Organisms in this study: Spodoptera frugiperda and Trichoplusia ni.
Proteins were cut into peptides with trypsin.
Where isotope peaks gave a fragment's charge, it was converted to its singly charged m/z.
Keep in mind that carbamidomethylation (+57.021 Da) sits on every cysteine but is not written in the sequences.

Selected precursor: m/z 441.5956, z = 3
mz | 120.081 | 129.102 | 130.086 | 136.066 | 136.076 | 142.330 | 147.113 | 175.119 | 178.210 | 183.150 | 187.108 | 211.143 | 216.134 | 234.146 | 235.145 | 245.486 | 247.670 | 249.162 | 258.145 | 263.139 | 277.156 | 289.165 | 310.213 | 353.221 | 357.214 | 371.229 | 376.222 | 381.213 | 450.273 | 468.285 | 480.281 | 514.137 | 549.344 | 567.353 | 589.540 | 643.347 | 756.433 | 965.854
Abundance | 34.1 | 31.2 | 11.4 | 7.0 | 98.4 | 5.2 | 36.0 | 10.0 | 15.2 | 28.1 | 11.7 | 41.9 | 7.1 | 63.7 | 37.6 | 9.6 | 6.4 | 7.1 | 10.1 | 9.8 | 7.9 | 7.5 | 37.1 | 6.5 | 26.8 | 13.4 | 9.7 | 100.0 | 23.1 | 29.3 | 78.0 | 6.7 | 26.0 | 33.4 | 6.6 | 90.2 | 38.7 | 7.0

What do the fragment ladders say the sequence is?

From precursor m/z 441.5956 and charge 3+, the neutral mass comes to 1321.765 Da.

We read the y series from the C-terminus, starting from water plus a proton (19.018):
y1 147.113: +128.095 = K
y2 234.146: +87.033 = S
y3 381.213: +147.067 = F
y4 480.281: +99.068 = V
y5 643.347: +163.066 = Y
y6 756.433: +113.086 = L/I
The last y ion falls 566.34 short of MH+, which corresponds to an open gap

b ladder from the N-terminus, baseline proton = 1.007:
b2 258.145: +257.138 = a gap that fits E + K, or R + T (order open)
b4 468.285: +210.140 = a gap that fits L/I + P (order open)
b5 567.353: +99.068 = V

Together the steps give <gap 257.138><gap 210.140>VLYVFSK, with each open stretch written as its mass. Mass does not tell L from I, so L stands for either.

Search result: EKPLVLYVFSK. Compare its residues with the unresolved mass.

EK weighs 257.138, for the gap of 257.138.
PL weighs 210.137, for the gap of 210.140.
Whole peptide: calculated 1321.765 Da, measured 1321.765.

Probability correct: 99%
Assigned peaks: 120.081 (imm F) | 129.102 (y1-H2O) | 130.086 (y1-NH3) | 136.076 (imm Y) | 147.113 (y1) | 183.150 (internal PL-CO) | 211.143 (internal PL) | 216.134 (y2-H2O) | 234.146 (y2) | 235.145 (internal YV-CO) | 249.162 (internal LY-CO) | 258.145 (b2) | 263.139 (internal YV) | 277.156 (internal LY) | 310.213 (internal PLV) | 376.222 (internal VLY) | 381.213 (y3) | 450.273 (b4-H2O) | 468.285 (b4) | 480.281 (y4) | 549.344 (b5-H2O) | 567.353 (b5) | 643.347 (y5) | 756.433 (y6)